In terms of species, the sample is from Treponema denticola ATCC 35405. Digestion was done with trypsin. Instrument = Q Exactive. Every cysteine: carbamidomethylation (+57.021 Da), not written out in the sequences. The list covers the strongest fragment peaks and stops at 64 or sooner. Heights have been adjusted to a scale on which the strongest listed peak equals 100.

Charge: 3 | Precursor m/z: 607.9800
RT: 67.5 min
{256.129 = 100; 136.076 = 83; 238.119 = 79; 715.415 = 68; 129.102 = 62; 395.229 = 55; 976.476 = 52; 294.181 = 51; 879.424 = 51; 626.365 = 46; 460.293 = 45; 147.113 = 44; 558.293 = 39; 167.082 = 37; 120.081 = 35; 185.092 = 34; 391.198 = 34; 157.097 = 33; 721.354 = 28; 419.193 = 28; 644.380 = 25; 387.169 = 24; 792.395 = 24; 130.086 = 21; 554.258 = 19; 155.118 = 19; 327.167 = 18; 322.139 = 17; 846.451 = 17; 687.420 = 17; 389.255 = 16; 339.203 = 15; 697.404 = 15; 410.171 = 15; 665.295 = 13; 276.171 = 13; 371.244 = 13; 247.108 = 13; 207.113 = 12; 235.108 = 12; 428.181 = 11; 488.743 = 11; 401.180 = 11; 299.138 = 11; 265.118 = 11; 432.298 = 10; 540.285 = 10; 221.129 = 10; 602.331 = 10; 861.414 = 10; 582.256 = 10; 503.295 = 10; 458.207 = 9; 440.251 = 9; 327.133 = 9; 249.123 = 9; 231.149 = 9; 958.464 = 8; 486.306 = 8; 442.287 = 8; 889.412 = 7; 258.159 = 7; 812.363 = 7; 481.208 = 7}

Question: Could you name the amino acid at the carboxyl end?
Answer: Lysine, K.

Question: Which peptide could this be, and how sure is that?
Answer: KFIAPSAMPSAYYTFK (prob. 99%)

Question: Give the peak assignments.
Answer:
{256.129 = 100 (int APS); 136.076 = 83 (Imm-Y); 238.119 = 79 (int APS-H2O); 715.415 = 68 (b7); 129.102 = 62 (y1-H2O); 395.229 = 55 (y3); 976.476 = 52 (y8); 294.181 = 51 (y2); 879.424 = 51 (y7); 626.365 = 46 (b6-H2O); 460.293 = 45 (b4); 147.113 = 44 (y1); 558.293 = 39 (y4); 167.082 = 37 (int PS-H2O); 120.081 = 35 (Imm-F); 185.092 = 34 (int PS); 391.198 = 34 (?); 157.097 = 33 (int PS-CO); 721.354 = 28 (y5); 419.193 = 28 (int PSAY); 644.380 = 25 (b6); 387.169 = 24 (int PSAM); 792.395 = 24 (y6); 130.086 = 21 (y1-NH3); 554.258 = 19 (y9²⁺); 155.118 = 19 (?); 327.167 = 18 (int APSA); 322.139 = 17 (int SAY); 846.451 = 17 (b8); 687.420 = 17 (a7); 389.255 = 16 (b3); 339.203 = 15 (?); 697.404 = 15 (b7-H2O); 410.171 = 15 (int YYT-H2O); 665.295 = 13 (?); 276.171 = 13 (b2); 371.244 = 13 (b3-H2O); 247.108 = 13 (int YT-H2O); 207.113 = 12 (int AY-CO); 235.108 = 12 (int AY); 428.181 = 11 (int YYT); 488.743 = 11 (y8²⁺); 401.180 = 11 (?); 299.138 = 11 (int YY-CO); 265.118 = 11 (int YT); 432.298 = 10 (a4); 540.285 = 10 (y4-H2O); 221.129 = 10 (int TF-CO); 602.331 = 10 (?); 861.414 = 10 (y7-H2O); 582.256 = 10 (int PSAYY); 503.295 = 10 (?); 458.207 = 9 (?); 440.251 = 9 (?); 327.133 = 9 (int YY); 249.123 = 9 (int TF); 231.149 = 9 (?); 958.464 = 8 (y8-H2O); 486.306 = 8 (?); 442.287 = 8 (?); 889.412 = 7 (?); 258.159 = 7 (b2-H2O); 812.363 = 7 (?); 481.208 = 7 (?)}

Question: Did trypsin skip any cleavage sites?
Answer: The sequence shows 1: after K1.

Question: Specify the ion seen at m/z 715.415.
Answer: Ion b7 is the peak at m/z 715.415: the first 7 residues (KFIAPSA), charge 1+.

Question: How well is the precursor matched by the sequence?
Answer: The m/z should be 607.9797 in theory, so the error is +0.6 ppm.